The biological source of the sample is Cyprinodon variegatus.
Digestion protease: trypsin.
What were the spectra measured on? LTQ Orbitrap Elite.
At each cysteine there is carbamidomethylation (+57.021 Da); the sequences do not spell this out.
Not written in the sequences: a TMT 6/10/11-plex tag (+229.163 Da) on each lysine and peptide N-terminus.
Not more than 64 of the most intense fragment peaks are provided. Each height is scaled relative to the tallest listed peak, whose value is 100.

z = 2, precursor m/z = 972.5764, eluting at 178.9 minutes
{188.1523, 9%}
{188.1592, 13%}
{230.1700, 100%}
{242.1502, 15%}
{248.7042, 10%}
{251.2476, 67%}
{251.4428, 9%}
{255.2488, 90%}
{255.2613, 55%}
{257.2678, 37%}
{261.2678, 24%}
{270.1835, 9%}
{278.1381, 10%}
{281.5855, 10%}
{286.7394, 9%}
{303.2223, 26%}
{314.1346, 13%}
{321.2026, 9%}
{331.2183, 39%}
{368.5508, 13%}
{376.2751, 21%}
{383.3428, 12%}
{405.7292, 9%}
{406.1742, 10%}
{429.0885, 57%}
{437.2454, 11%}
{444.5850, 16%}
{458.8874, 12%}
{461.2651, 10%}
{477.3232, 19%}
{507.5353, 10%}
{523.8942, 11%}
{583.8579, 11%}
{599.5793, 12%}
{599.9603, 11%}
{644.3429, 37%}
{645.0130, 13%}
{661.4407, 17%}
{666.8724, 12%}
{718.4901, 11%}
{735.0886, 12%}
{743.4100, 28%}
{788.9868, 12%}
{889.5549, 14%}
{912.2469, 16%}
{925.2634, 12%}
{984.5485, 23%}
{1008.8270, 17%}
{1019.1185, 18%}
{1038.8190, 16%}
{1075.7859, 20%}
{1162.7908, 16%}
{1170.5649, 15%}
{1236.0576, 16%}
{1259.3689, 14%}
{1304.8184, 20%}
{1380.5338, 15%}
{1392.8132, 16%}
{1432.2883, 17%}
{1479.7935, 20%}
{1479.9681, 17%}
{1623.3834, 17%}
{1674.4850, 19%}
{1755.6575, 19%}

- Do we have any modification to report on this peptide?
  No reportable modification.

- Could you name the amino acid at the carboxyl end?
  K = lysine.

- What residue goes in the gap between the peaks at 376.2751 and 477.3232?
  gap=101.0481; residue=threonine (T); residue mass=101.0477

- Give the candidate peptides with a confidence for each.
  TPESVLQAIDAITK 99%

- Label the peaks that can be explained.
  230.1700: cleaved tag; 303.2223: a1+; 331.2183: b1+; 376.2751: y1+; 477.3232: y2+; 644.3429: b4+; 661.4407: y4+; 743.4100: b5+; 889.5549: y6+; 984.5485: b7+

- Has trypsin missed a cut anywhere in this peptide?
  Zero missed sites.